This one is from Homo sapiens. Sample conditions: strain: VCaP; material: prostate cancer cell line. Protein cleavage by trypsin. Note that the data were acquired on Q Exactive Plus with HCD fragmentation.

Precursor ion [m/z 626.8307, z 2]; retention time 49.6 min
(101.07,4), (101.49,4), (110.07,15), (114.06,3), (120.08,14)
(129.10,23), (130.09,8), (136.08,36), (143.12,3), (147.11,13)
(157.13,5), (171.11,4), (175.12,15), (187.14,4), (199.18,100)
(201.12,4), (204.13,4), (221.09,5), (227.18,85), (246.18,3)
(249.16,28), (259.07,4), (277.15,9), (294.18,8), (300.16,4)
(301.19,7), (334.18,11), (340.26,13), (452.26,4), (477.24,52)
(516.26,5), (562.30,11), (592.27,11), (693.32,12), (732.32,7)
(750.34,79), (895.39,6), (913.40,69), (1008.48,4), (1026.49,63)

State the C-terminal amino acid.
It is arginine (R).

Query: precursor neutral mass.
By the relation M = (m/z − 1.00728) × 2, M is 1251.647 Da.

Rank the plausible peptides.
LILYGTDGSGTR, firm

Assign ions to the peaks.
- imm Y, 136.08
- y1+, 175.12
- a2+, 199.18
- int. YG, 221.09
- b2+, 227.18
- int. LY-CO, 249.16
- int. LY, 277.15
- int. LYG, 334.18
- b3+, 340.26
- y5+, 477.24
- y6+, 592.27
- y7+, 693.32
- y8-H2O+, 732.32
- y8+, 750.34
- y9-H2O+, 895.39
- y9+, 913.40
- y10-H2O+, 1008.48
- y10+, 1026.49

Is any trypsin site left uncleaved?
No site was missed.

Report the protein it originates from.
Glucosaminyl-phosphatidylinositol-acyltransferase PIGW (PIGW, Q7Z7B1), residues 284 to 295.

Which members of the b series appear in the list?
b2 and b3.